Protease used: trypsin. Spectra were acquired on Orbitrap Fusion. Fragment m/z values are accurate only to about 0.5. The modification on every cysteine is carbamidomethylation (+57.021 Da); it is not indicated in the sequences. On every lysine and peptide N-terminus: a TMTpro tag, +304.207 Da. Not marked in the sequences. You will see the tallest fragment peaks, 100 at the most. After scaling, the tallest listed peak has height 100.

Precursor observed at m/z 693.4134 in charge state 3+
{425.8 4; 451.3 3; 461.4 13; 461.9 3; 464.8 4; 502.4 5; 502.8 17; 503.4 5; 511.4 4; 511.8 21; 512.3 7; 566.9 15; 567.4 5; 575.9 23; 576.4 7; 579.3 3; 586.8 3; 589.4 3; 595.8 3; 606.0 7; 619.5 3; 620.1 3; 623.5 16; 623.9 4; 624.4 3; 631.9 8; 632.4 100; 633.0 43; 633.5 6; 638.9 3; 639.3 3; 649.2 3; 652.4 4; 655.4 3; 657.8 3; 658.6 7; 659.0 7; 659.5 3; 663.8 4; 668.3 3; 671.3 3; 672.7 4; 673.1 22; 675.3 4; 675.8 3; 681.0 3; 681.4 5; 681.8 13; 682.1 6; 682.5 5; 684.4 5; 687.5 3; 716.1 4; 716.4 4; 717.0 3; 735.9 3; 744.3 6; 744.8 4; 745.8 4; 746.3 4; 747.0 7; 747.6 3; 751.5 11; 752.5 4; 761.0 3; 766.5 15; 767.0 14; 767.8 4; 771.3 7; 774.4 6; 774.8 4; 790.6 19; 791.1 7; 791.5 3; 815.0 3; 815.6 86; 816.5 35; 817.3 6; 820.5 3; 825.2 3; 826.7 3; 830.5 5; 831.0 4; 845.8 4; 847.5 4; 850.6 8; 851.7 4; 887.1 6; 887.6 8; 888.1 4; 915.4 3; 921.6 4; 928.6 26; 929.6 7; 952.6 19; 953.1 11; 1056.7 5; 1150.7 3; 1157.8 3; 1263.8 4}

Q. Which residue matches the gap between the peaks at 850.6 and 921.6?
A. Taking the difference yields 71.0, in agreement with alanine (A), residue mass 71.0.

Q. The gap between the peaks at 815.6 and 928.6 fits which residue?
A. The difference is 113.0, which corresponds to leucine or isoleucine (L/I), residue mass 113.1.

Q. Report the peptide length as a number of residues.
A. Its length is 16 residues.

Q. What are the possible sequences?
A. FTVVVATQLPESTLLR
Match probability: 99%

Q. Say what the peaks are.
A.
- b6(2+), 461.4
- y4, 502.4
- b7(2+), 511.8
- b8-H2O(2+), 566.9
- b8(2+), 575.9
- y5, 589.4
- b9-H2O(2+), 623.5
- b9(2+), 632.4
- b3, 652.4
- b4, 751.5
- b4 iso1, 752.5
- y7, 815.6
- y7 iso1, 816.5
- b5, 850.6
- b5 iso1, 851.7
- b6, 921.6
- y8, 928.6
- y8 iso1, 929.6
- b15(2+), 952.6
- y9, 1056.7
- b8, 1150.7
- y10, 1157.8
- b9, 1263.8

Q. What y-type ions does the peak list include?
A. y4, y5, y7, y8, y9 and y10.

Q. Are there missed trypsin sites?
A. No missed sites.